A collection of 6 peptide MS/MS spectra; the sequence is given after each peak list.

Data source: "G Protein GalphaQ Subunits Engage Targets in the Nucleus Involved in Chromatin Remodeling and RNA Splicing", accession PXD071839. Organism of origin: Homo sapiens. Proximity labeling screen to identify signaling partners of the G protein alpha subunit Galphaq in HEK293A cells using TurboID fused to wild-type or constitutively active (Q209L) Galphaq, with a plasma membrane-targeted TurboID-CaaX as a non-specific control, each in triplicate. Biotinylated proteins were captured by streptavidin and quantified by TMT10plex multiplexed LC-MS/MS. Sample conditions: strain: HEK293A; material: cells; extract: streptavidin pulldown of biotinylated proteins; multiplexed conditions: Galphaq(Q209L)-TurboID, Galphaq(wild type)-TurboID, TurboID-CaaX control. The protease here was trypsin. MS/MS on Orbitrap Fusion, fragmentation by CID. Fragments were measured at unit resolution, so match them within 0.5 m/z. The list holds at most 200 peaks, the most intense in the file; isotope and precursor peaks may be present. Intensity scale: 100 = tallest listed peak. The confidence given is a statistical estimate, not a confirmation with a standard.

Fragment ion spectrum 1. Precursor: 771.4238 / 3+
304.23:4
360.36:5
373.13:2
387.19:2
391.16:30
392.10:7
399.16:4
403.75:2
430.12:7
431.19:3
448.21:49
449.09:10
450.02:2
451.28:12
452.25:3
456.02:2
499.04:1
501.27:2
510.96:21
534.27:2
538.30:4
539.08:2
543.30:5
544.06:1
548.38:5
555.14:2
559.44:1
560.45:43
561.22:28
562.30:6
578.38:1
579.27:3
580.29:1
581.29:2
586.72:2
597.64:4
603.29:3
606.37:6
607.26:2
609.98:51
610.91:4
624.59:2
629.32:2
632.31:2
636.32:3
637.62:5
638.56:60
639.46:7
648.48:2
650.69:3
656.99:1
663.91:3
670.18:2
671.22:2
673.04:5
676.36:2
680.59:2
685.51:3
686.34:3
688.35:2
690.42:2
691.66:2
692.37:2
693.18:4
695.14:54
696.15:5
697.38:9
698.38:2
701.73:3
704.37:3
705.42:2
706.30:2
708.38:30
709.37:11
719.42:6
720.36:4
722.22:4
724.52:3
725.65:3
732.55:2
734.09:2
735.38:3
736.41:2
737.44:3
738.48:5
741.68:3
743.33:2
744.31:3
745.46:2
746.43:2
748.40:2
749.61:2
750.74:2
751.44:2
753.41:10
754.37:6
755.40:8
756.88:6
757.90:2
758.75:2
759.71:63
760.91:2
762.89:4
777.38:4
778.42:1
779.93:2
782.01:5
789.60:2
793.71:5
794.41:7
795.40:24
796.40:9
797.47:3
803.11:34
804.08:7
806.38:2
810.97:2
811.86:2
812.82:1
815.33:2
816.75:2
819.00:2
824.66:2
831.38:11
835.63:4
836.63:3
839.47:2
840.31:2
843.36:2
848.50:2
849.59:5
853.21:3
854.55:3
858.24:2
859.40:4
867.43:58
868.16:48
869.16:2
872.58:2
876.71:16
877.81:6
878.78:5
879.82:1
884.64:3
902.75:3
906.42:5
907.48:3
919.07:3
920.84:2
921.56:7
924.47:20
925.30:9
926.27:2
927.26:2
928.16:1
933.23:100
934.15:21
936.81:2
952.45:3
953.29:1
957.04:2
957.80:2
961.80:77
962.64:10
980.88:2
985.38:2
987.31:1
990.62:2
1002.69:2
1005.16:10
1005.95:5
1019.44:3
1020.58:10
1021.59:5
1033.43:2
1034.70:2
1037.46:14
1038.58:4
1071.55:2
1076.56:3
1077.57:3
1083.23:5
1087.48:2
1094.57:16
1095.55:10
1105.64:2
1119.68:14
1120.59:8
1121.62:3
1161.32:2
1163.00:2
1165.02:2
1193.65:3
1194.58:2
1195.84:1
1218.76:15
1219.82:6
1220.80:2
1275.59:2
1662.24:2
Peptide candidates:
- [+304.2071]-VTTLSDVVVGLESFIGSER | 0.99
PTMs: a TMTpro tag on the N-terminus; From protein: Elongator complex protein 4 (ELP4, Q96EB1); Order taken from the database: V1-T3, S5-D6, E18-R19
Fragment ions: 304.23 (y2), 391.16 (y3), 392.10 (y3 iso1), 448.21 (y4), 449.09 (y4 iso1), 510.96 (b7²⁺ or y9-NH3²⁺), 543.30 (y5-H2O), 560.45 (b8²⁺), 606.37 (b3), 607.26 (b3 iso1), 609.98 (b9²⁺), 638.56 (b10²⁺), 695.14 (b11²⁺), 708.38 (y6), 709.37 (y6 iso1), 719.42 (b4), 720.36 (b4 iso1), 759.71 (b12²⁺), 777.38 (y7-H2O), 778.42 (y7-H2O iso1), 795.40 (y7), 796.40 (y7 iso1), 803.11 (b13²⁺), 867.43 (b14-H2O²⁺), 876.71 (b14²⁺), 906.42 (y8-H2O), 921.56 (b6), 924.47 (y8), 925.30 (y8 iso1), 933.23 (b15²⁺), 961.80 (b16²⁺), 1005.16 (b17²⁺), 1020.58 (b7), 1021.59 (b7 iso1), 1037.46 (y9), 1038.58 (y9 iso1), 1094.57 (y10), 1095.55 (y10 iso1), 1119.68 (b8), 1120.59 (b8 iso1), 1193.65 (y11), 1194.58 (y11 iso1), 1218.76 (b9), 1219.82 (b9 iso1)

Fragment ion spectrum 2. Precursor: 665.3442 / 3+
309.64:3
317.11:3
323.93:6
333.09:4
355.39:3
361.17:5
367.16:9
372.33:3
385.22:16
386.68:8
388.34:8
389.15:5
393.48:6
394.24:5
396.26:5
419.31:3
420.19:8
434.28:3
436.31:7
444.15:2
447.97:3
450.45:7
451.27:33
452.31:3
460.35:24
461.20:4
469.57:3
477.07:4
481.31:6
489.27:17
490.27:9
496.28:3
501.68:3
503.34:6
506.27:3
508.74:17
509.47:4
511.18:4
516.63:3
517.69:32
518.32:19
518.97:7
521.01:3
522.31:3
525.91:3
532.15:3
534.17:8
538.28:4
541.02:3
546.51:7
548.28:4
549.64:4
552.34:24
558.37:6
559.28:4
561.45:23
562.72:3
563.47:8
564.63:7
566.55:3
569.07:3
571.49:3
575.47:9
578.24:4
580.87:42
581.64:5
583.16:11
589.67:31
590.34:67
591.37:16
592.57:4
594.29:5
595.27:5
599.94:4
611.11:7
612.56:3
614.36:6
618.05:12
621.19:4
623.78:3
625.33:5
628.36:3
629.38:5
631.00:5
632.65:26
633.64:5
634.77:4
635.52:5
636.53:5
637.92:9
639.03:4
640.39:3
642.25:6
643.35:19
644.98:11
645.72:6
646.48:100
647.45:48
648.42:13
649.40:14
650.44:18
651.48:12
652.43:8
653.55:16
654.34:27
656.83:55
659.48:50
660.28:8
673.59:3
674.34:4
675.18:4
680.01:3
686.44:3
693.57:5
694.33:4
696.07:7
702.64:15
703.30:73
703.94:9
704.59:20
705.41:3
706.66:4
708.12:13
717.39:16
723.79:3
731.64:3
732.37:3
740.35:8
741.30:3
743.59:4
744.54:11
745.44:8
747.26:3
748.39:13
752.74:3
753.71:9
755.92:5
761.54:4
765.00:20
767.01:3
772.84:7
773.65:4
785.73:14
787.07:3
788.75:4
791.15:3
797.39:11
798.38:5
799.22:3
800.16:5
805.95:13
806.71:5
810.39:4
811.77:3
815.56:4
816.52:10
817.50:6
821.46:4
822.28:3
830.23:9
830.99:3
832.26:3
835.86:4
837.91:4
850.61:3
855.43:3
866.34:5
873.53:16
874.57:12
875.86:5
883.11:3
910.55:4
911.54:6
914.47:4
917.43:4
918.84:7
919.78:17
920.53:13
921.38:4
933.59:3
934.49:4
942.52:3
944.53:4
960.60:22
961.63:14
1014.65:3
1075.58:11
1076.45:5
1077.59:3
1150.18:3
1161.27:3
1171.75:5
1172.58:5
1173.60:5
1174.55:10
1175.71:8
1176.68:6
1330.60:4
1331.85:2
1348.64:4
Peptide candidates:
- [+304.2071]-GFHSGEDSGLITTAAAR | 0.99
PTMs: a TMTpro tag on the N-terminus; From protein: Dystonin (DST, Q03001); Order taken from the database: G1-H3, G5-E6, A14-R17
Fragment ions: 367.16 (b4²⁺), 388.34 (y4), 460.35 (b6²⁺), 489.27 (y5), 517.69 (b7²⁺), 552.34 (b8-H2O²⁺), 561.45 (b8²⁺), 580.87 (b9-H2O²⁺), 589.67 (b9²⁺), 590.34 (y6), 591.37 (y6 iso1), 646.48 (b3 or b10²⁺), 659.48 (precursor-H2O³⁺), 703.30 (y7), 744.54 (b12-H2O²⁺), 753.71 (b12²⁺), 816.52 (y8), 817.50 (y8 iso1), 873.53 (y9), 960.60 (y10), 961.63 (y10 iso1), 1075.58 (y11), 1076.45 (y11 iso1), 1348.64 (y14)

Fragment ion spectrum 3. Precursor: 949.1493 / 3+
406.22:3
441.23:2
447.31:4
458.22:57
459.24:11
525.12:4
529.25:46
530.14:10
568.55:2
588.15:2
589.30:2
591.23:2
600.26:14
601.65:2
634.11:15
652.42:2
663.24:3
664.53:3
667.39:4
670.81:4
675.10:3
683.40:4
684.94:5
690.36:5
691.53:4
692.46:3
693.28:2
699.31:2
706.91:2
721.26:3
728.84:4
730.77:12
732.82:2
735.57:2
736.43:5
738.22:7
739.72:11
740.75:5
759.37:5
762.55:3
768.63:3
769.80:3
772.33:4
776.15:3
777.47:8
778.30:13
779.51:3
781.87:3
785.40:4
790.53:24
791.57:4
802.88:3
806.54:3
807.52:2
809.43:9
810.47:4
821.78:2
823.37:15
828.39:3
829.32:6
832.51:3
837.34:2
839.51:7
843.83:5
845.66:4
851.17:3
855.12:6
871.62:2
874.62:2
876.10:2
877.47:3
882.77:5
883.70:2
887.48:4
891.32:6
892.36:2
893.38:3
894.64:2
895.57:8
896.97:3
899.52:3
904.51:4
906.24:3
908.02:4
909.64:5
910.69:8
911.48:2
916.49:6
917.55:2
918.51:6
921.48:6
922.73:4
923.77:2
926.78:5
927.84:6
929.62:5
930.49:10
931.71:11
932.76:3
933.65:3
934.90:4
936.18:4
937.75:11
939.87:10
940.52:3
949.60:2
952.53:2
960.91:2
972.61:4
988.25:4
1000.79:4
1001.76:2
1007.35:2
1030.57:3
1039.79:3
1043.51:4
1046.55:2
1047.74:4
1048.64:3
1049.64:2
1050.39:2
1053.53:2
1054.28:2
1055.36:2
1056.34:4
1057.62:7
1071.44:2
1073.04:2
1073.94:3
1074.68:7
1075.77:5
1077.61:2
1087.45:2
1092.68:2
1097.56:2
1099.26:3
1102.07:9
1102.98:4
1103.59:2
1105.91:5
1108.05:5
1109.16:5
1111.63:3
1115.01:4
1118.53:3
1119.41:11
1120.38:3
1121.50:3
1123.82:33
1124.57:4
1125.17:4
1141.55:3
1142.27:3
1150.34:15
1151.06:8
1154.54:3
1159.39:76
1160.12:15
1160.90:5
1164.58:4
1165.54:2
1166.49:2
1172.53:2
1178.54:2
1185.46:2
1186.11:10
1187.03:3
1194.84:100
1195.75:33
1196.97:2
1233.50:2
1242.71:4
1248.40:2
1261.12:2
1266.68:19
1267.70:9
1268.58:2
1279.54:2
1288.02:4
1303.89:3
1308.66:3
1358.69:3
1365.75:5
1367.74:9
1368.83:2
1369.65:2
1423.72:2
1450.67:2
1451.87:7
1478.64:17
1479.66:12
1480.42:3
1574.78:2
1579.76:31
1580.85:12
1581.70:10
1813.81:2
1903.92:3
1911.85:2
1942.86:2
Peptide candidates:
- [+304.2071]-TGLC[+57.0215]SPEDNSLTPLLDEVAAPEGR | 0.90
PTMs: a TMTpro tag on the N-terminus and carbamidomethylation on C4; From protein: Protein FAM171A2 (FAM171A2, A8MVW0); Order taken from the database: G2-C4, P6-D8, N9-L11, P13-L14, L15-D16, P21-R24
Fragment ions: 406.22 (b1), 458.22 (y4), 459.24 (y4 iso1), 529.25 (y5), 530.14 (y5 iso1), 600.26 (y6), 634.11 (y12²⁺), 699.31 (y7), 736.43 (b4), 790.53 (b12²⁺), 823.37 (b5), 828.39 (y8), 895.57 (b14²⁺), 1123.82 (b18²⁺), 1150.34 (b19-H2O²⁺), 1159.39 (b19²⁺), 1164.58 (b8), 1165.54 (b8 iso1), 1194.84 (b20²⁺), 1266.68 (y12), 1267.70 (y12 iso1), 1367.74 (y13), 1368.83 (y13 iso1), 1478.64 (b11), 1479.66 (b11 iso1), 1579.76 (b12), 1580.85 (b12 iso1)

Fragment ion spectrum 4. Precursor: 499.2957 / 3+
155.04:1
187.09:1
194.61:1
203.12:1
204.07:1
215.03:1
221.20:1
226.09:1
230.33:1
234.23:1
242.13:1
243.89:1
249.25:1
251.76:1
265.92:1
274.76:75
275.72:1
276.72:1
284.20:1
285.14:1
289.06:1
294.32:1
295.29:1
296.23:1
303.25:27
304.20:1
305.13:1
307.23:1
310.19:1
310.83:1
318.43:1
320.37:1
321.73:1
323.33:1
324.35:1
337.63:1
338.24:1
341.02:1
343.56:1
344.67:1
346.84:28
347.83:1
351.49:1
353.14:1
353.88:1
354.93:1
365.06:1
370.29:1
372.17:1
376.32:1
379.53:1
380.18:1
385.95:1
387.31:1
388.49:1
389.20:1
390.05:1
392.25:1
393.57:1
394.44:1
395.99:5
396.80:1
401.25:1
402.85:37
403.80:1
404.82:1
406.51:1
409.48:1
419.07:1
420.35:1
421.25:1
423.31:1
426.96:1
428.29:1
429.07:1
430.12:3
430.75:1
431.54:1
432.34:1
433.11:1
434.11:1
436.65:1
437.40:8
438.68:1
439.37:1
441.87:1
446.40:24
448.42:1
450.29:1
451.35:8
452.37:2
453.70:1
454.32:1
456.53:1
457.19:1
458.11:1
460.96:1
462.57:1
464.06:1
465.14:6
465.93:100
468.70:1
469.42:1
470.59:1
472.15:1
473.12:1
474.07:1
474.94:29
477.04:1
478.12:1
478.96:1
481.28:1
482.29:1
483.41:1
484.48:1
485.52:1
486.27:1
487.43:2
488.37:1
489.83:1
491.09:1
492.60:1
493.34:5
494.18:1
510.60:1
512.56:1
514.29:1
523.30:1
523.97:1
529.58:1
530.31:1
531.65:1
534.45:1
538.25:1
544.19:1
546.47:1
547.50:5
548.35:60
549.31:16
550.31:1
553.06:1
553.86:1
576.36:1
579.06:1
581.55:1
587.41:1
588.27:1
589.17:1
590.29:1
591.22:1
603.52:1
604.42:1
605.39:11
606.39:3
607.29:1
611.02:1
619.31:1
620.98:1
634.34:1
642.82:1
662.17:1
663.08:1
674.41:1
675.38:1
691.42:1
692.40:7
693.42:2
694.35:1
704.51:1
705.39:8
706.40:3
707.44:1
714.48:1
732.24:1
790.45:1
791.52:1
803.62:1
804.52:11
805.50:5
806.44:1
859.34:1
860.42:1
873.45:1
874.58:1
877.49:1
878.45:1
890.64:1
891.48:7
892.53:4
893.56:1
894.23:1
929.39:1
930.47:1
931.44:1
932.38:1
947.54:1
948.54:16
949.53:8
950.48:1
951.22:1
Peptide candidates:
- [+304.2071]-ADVDVSGPK[+304.2071] | 0.98
PTMs: a TMTpro tag on the N-terminus and a TMTpro tag on K9; From protein: Neuroblast differentiation-associated protein AHNAK (AHNAK, Q09666); Order taken from the database: A1-D4
Fragment ions: 274.76 (y2²⁺), 303.25 (y3²⁺), 346.84 (y4²⁺), 402.85 (b5²⁺), 437.40 (b6-H2O²⁺), 446.40 (b6²⁺), 451.35 (y1), 452.37 (y1 iso1), 465.93 (b7-H2O²⁺), 474.94 (b7²⁺), 493.34 (precursor-H2O³⁺), 548.35 (y2), 549.31 (y2 iso1), 605.39 (y3), 606.39 (y3 iso1), 692.40 (y4), 693.42 (y4 iso1), 705.39 (b4), 706.40 (b4 iso1), 804.52 (b5), 805.50 (b5 iso1), 891.48 (b6), 892.53 (b6 iso1), 948.54 (b7), 949.53 (b7 iso1)

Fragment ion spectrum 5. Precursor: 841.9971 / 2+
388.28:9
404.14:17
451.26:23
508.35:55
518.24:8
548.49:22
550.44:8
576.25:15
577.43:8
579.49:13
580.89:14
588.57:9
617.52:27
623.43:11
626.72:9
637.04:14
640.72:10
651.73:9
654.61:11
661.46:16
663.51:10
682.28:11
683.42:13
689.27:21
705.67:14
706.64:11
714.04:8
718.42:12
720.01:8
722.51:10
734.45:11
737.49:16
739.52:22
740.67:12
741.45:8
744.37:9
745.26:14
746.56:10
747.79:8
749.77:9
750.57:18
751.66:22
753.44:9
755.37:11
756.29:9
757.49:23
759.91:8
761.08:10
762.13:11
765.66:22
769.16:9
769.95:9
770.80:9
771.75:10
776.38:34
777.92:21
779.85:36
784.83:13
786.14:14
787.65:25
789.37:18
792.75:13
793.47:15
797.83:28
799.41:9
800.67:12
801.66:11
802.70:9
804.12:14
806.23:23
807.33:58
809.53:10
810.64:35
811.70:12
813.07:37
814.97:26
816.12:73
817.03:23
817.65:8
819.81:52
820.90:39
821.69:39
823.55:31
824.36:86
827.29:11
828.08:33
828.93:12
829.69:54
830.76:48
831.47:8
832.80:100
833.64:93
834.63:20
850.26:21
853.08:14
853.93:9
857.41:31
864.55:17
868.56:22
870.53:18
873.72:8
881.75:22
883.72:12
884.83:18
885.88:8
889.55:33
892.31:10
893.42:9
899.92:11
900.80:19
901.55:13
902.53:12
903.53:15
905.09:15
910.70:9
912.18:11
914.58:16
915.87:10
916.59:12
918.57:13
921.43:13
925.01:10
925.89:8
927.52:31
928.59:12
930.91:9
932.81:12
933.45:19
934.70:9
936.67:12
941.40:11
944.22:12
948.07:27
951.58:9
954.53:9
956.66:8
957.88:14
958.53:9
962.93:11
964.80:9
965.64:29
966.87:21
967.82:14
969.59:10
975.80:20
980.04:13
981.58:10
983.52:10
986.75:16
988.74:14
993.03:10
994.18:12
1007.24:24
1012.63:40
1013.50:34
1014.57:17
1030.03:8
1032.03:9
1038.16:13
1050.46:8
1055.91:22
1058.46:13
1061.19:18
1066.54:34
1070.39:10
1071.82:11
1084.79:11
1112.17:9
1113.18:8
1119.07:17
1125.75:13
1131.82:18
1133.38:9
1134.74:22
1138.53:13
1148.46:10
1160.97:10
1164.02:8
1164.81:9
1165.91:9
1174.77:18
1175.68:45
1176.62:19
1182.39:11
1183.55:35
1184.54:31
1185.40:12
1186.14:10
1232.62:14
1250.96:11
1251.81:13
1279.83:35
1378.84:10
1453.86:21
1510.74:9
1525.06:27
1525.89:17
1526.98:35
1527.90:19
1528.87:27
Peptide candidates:
- [+304.2071]-VNVTTLQDGK[+304.2071] | 0.98
PTMs: a TMTpro tag on the N-terminus and a TMTpro tag on K10; From protein: DNA excision repair protein ERCC-6-like (ERCC6L, Q2NKX8); Order taken from the database: L6-Q7
Fragment ions: 451.26 (y1), 508.35 (y2), 518.24 (b2), 617.52 (b3), 623.43 (y3), 718.42 (b4), 832.80 (precursor-H2O²⁺), 864.55 (y5), 914.58 (b6-H2O), 965.64 (y6), 1066.54 (y7), 1175.68 (b8), 1176.62 (b8 iso1), 1232.62 (b9), 1279.83 (y9)

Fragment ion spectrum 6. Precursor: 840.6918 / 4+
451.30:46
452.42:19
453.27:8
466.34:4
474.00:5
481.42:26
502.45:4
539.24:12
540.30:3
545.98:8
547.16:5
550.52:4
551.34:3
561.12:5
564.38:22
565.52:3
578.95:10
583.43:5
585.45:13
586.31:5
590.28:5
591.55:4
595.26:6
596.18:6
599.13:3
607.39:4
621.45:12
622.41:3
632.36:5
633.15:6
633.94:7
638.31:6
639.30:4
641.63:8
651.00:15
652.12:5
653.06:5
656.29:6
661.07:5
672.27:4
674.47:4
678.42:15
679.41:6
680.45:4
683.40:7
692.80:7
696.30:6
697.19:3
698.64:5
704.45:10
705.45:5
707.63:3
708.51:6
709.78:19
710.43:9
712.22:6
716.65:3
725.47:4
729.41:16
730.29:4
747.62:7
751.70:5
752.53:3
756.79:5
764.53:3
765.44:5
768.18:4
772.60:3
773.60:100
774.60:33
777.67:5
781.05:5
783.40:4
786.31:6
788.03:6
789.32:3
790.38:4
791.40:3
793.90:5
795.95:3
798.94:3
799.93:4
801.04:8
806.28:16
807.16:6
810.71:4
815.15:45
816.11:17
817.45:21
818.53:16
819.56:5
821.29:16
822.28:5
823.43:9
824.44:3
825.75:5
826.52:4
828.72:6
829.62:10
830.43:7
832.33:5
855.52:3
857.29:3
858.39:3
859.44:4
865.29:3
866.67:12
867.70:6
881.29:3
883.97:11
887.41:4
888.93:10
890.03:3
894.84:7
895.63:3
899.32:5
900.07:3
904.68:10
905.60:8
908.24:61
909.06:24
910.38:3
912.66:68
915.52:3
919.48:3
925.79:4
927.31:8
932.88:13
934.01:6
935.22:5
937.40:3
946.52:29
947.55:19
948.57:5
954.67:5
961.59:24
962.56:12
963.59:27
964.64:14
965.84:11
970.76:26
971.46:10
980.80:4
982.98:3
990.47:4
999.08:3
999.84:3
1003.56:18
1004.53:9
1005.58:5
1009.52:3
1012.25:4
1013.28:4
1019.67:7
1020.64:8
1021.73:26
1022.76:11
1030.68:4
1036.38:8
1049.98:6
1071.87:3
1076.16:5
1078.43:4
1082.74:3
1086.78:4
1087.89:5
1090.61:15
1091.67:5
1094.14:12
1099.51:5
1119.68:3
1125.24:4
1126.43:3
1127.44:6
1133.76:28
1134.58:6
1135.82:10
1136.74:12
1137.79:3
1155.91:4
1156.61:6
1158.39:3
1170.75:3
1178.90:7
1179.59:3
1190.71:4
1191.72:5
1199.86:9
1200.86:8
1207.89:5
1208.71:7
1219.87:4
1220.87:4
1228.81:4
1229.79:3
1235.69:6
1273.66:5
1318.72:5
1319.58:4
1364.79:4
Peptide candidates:
- [+304.2071]-GDINIEGPSMNIEGPDLNVEGPEGGLK[+304.2071] | 0.99
PTMs: a TMTpro tag on the N-terminus and a TMTpro tag on K27; From protein: Neuroblast differentiation-associated protein AHNAK (AHNAK, Q09666); Order taken from the database: G1-N4, P8-M10, N11-I12, E13-G14, P15-V19, P22-E23
Fragment ions: 451.30 (y1), 452.42 (y1 iso1), 481.42 (y7²⁺), 564.38 (y2), 565.52 (y2 iso1), 621.45 (y3), 622.41 (y3 iso1), 678.42 (y4), 679.41 (y4 iso1), 704.45 (b4), 705.45 (b4 iso1), 773.60 (b12²⁺), 815.15 (y13²⁺), 817.45 (b5), 866.67 (b14²⁺), 904.68 (y6), 908.24 (y15²⁺), 946.52 (b6), 947.55 (b6 iso1), 961.59 (y7), 962.56 (y7 iso1), 963.59 (b16-H2O²⁺), 1003.56 (b7), 1004.53 (b7 iso1), 1021.73 (y17²⁺), 1090.61 (y8), 1091.67 (y8 iso1), 1135.82 (b19²⁺), 1318.72 (b10), 1319.58 (b10 iso1)